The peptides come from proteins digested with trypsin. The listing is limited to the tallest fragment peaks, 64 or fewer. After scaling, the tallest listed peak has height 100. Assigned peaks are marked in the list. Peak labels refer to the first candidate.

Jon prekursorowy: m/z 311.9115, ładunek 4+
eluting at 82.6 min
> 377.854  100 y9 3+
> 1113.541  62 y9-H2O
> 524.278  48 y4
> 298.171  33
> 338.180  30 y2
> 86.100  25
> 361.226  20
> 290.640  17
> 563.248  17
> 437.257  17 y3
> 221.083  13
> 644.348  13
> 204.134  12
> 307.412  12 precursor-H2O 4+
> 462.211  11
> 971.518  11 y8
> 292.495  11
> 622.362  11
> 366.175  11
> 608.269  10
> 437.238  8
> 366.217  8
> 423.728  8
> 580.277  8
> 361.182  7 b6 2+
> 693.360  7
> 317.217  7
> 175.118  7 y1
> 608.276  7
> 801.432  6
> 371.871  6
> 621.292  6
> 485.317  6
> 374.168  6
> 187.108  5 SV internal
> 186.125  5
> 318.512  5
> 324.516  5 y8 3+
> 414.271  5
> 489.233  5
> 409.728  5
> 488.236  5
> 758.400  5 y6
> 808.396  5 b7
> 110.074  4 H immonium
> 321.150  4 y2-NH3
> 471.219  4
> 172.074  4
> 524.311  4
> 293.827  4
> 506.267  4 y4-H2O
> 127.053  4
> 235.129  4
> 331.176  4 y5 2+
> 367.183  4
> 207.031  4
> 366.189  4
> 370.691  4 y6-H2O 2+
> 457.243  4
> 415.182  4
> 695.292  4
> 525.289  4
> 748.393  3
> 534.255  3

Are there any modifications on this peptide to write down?
Reportable modification: yes; carbamidomethylation on C2.

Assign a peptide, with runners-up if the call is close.
IC(+57.02)GRPHSVYR (0.99)

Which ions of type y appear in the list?
y1, y2, y3, y4, y5, y6, y8 and y9.

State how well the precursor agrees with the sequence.
That is an error of -6.0 ppm, since the calculated m/z is 311.9134.

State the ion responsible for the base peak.
m/z 377.854 is assigned as y9 3+, that is, the last 9 residues (CGRPHSVYR), charge 3+.